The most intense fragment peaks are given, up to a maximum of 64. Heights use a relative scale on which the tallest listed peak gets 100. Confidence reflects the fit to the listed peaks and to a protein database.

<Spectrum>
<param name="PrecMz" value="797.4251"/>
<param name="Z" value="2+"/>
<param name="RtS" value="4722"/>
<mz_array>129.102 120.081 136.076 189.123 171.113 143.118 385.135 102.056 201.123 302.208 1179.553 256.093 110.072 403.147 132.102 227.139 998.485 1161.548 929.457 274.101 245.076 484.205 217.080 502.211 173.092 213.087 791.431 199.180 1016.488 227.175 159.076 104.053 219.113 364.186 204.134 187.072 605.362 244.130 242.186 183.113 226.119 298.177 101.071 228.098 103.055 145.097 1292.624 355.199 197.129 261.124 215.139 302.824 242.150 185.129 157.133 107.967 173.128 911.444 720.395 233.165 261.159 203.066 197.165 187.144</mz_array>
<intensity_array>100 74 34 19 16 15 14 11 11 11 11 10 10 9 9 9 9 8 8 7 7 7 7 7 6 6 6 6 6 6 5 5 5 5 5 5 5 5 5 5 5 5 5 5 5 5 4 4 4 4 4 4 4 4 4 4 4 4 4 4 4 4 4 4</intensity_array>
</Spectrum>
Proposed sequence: DGTEVADKISYLLGL
Match probability: 0.99
Modified residues: none; Molecular formula: C71H116N16O25; Calculated monoisotopic mass: 1592.8298 Da; Precursor error: +3.7 ppm; Matched intensity: 34%; Precursor neutral mass: 1592.836 Da
Ions assigned:
y1: 132.102
y2: 189.123
y3: 302.208
b3: 274.101
b4: 403.147
b5: 502.211
b9: 929.457
b10: 1016.488
b11: 1179.553
b12: 1292.624
y2-H2O: 171.113
b3-H2O: 256.093
b4-H2O: 385.135
b5-H2O: 484.205
b9-H2O: 911.444
b10-H2O: 998.485
b11-H2O: 1161.548
ISY internal: 364.186
imm(E): 102.056
imm(Y): 136.076

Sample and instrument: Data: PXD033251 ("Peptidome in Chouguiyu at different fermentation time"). The analysed material came from Siniperca chuatsi. Was there a digestion step? No, the peptides were measured without protease treatment. Mass spectrometer: Q Exactive HF. Fragmentation method: HCD.